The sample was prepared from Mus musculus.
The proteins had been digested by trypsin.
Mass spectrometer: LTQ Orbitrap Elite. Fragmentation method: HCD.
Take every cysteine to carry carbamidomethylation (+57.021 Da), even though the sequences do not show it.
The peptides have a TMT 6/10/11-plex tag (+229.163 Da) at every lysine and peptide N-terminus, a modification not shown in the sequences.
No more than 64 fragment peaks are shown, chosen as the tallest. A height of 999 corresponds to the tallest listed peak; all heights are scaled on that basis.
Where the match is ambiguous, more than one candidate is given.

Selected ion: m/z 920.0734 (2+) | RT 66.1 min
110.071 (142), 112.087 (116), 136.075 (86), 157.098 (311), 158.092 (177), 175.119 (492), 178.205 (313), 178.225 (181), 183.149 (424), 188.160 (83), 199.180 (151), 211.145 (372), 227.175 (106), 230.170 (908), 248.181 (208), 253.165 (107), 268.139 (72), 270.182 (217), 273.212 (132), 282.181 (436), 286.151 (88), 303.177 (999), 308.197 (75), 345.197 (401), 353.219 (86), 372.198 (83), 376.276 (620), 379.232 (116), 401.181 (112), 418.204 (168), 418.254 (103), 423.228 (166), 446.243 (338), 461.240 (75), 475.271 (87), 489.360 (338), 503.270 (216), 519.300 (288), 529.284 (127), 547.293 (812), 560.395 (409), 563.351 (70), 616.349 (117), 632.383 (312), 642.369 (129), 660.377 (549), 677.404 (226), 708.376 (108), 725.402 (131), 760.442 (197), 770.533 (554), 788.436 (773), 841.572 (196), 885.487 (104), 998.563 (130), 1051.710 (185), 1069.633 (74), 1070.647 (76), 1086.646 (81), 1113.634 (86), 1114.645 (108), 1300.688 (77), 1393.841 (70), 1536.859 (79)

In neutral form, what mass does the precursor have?
1838.132 Da, which is the difference m/z − 1.00728 multiplied by 2.

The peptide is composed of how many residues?
A total of 13 residues.

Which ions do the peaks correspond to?
| m/z | ion |
|---|---|
| 230.170 | cleaved tag |
| 282.181 | int PLA |
| 345.197 | b1 |
| 353.219 | int APIA |
| 376.276 | y1 |
| 379.232 | int PLAP |
| 418.254 | a2 |
| 446.243 | b2 |
| 489.360 | y2 |
| 519.300 | a3 |
| 529.284 | b3-H2O |
| 547.293 | b3 |
| 560.395 | y3 |
| 632.383 | a4 |
| 642.369 | b4-H2O |
| 660.377 | b4 |
| 760.442 | a5 |
| 770.533 | y5 |
| 788.436 | b5 |
| 841.572 | y6 |
| 885.487 | b6 |
| 1051.710 | y8 |

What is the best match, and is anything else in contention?
- DTTLQPLAPIALK (confident, 99%)

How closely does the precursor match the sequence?
+2.2 ppm, based on a calculated m/z of 920.0714.

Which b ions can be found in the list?
b1, b2, b3, b4, b5 and b6.